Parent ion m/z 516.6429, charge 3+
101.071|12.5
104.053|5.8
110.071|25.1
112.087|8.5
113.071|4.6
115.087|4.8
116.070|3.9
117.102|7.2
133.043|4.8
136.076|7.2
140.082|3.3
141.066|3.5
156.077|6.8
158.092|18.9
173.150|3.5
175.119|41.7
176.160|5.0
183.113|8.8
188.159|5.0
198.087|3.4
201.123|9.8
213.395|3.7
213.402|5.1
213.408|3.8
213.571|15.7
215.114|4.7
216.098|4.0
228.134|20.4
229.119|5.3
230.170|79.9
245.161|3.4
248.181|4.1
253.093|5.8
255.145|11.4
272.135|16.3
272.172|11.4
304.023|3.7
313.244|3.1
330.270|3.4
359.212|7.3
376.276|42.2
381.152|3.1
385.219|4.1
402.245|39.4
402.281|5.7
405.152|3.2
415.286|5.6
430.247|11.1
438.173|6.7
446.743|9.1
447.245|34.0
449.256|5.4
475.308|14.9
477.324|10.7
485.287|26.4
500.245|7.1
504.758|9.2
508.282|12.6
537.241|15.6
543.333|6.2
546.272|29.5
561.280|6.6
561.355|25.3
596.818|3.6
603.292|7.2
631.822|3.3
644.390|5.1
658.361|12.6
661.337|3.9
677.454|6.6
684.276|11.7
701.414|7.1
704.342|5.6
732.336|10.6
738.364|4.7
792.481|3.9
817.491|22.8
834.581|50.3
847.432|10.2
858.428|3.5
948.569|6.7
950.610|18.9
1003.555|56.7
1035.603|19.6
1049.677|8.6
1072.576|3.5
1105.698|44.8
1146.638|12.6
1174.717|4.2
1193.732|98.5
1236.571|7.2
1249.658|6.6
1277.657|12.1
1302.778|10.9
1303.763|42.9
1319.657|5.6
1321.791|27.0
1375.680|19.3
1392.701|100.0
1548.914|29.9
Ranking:
- GAVQSGVDK[TMT6plex]TK[TMT6plex]: high, 99%
Modifications: a TMT 6/10/11-plex tag on K9 and a TMT 6/10/11-plex tag on K11
Calculated mass: 1546.9085 Da
Matched intensity: 24%
Cleavages seen: 7 of 10
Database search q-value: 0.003
Protein match: Perilipin-3 (PLIN3, O60664)
Protein positions: 156-166
Measured neutral mass: 1546.907 Da
Order not shown by the fragments: G1-V3, Q4-S5
Peaks accounted for: 230.170 intact tag | 834.581 y3 | 1105.698 y6 | 1303.763 y8-NH3 | 376.276 y1 | 228.134 b3 | 475.308 y4(2+) | 101.071 a2 | 1302.778 y8-H2O | 477.324 y2 | 500.245 b6 | 1174.717 y7-H2O

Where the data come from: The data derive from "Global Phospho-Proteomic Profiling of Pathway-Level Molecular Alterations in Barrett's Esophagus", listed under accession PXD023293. The sample is from Homo sapiens. Sample details: material: esophageal biopsy; multiplexed: Barrett's esophagus, paired adjacent normal and non-Barrett's control biopsies. Proteins were subjected to digestion with trypsin. Run on Q Exactive HF-X. The software merged each recognised isotope cluster into one peak at charge 1.